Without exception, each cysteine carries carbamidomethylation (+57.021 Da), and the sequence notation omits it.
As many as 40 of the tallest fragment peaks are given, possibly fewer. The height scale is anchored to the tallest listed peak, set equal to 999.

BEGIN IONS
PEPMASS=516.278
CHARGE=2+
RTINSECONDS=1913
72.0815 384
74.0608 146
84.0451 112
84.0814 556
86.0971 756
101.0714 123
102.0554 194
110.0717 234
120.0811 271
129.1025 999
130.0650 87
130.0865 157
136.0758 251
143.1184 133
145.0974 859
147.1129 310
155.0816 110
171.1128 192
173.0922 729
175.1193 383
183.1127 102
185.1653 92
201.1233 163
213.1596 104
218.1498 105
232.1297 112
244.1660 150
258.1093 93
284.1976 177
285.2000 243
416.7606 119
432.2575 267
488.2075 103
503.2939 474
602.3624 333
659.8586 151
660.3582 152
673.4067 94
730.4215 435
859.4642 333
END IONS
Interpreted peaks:
y1: 175.1193
y4: 432.2575
y5: 503.2939
y6: 602.3624
y7: 673.4067
y8: 730.4215
y9: 859.4642
b2: 173.0922
b2-H2O: 155.0816
a1: 74.0608
a2: 145.0974
internal AV-CO: 143.1184
internal AV: 171.1128
internal SL-H2O: 183.1127
internal SL: 201.1233
internal AEG: 258.1093
V immonium: 72.0815
E-H2O immonium: 84.0451
L/I immonium: 86.0971
E immonium: 102.0554
Top hit: TAEGAVAGSLR
Estimated confidence: confident, 99%
Also possible: none
Calculated mass: 1030.5407 Da | Bonds covered: 7 of 10 | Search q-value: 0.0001 | From protein: Carrier domain-containing protein (Esi_0000_0470, D8LBI2) | Protein's organism: Ectocarpus siliculosus

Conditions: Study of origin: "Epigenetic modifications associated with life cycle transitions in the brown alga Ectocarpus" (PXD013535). Material from Ectocarpus siliculosus was analysed. Recorded for this sample: strain: Ec32; material: histones from isolated nuclei; extract: acid-extracted histones, SDS-PAGE gel band, protease digest. The proteins had been digested by trypsin. Instrument: Q Exactive HF-X, HCD.